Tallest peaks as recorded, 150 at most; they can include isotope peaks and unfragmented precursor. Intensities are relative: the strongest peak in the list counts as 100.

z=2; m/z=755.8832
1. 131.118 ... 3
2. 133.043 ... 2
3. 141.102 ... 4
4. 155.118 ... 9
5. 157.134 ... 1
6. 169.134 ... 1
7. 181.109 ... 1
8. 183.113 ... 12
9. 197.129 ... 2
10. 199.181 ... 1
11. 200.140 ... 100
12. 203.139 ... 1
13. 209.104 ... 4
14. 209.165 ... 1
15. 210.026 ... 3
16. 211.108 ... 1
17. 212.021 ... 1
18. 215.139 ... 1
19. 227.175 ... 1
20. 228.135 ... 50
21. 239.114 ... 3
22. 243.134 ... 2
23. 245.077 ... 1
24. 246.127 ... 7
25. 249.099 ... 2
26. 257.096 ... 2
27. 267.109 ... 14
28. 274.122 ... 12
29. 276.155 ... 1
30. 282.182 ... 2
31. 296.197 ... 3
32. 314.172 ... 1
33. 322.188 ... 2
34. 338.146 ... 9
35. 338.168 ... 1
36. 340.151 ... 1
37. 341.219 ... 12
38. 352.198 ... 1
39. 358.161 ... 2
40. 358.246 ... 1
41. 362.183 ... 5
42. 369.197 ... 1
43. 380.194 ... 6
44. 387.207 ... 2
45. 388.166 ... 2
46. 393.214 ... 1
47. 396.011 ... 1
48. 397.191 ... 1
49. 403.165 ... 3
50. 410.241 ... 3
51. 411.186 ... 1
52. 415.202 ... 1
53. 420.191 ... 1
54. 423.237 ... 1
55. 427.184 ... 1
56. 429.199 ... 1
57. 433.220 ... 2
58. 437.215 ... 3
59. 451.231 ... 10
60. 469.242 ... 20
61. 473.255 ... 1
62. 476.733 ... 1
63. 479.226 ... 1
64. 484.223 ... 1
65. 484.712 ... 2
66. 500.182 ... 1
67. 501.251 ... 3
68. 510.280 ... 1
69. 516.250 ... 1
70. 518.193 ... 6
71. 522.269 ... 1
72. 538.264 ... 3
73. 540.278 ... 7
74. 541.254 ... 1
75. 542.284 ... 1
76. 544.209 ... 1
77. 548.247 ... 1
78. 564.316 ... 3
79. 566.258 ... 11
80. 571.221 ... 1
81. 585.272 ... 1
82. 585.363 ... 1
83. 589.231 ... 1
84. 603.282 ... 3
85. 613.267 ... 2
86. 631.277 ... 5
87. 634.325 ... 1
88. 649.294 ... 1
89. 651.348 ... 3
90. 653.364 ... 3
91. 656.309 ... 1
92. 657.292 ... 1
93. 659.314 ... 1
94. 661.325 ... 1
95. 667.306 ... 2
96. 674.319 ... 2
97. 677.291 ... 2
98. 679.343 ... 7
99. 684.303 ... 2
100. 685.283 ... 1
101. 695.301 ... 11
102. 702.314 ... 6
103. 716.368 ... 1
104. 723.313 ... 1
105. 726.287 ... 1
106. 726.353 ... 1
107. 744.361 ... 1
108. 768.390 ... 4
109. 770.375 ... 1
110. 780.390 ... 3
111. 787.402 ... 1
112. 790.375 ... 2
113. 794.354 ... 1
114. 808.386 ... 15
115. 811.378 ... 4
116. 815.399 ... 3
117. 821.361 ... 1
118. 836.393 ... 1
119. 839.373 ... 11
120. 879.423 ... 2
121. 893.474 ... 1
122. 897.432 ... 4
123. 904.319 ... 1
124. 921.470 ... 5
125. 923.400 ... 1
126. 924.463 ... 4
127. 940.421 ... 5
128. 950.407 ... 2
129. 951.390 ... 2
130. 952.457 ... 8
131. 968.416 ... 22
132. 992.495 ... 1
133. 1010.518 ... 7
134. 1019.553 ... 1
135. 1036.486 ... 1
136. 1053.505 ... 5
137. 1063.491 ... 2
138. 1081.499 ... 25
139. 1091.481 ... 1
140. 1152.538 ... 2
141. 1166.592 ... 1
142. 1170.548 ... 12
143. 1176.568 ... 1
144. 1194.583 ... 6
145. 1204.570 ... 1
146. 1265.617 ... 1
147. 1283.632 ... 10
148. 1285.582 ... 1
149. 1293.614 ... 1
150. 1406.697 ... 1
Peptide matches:
#1 NIIC[+57.0215]LEDLAHEIA 99%
Explained intensity: 55% | Bond coverage: 9 of 12 | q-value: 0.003 | Organism: Caenorhabditis elegans | Peptide ends: one end was not made by the enzyme | Order not fixed by the main ion series: N1-I2, H10-E11, I12-A13
Fragment matches:
imm(C(cam))	133.043
AH-CO internal	181.109
II-CO internal	199.181
a2	200.140
y2	203.139
AH internal	209.104
b2-NH3	211.108
LE-CO internal	215.139
II internal	227.175
b2	228.135
HE-CO internal	239.114
LE internal	243.134
ED internal	245.077
IC[+57.0215]-CO internal	246.127
HE-H2O internal	249.099
HE internal	267.109
IC[+57.0215] internal	274.122
y3-H2O	314.172
LAH internal	322.188
AHE internal	338.146
LED-H2O internal	340.151
b3	341.219
LED internal	358.161
HEI-H2O internal	362.183
HEI internal	380.194
IIC[+57.0215] internal	387.207
C[+57.0215]LE internal	403.165
EDLA internal	429.199
DLAH internal	437.215
y4-H2O	451.231
y4	469.242
a4	473.255
b4-NH3	484.223
b4	501.251
IC[+57.0215]LE internal	516.250
C[+57.0215]LED internal	518.193
y5-H2O	522.269
y5	540.278
y6	653.364
b6-NH3	726.353
y7	768.390
y8-H2O	879.423
y8	897.432
y9	1010.518
y10-H2O	1152.538
y10	1170.548
y11-H2O	1265.617
y11	1283.632

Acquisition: Sample organism: Caenorhabditis elegans. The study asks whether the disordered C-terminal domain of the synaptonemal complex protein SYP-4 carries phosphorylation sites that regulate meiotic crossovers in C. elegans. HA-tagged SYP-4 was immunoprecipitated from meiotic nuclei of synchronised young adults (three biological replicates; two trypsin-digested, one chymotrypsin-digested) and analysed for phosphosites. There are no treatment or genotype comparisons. Recorded for this sample: strain: syp-4::ha(ie29); gfp::cosa-1(meIs8); genotype: HA-tagged SYP-4, GFP-tagged COSA-1; material: meiotic nuclei from germline; time: young adult (48 hours after L1); medium: peptone-enriched nematode growth medium with E. coli OP50; treatment: bait: anti-HA antibody (SYP-4::HA); extract: anti-HA immunoprecipitation, in-gel digestion. Protease used: chymotrypsin.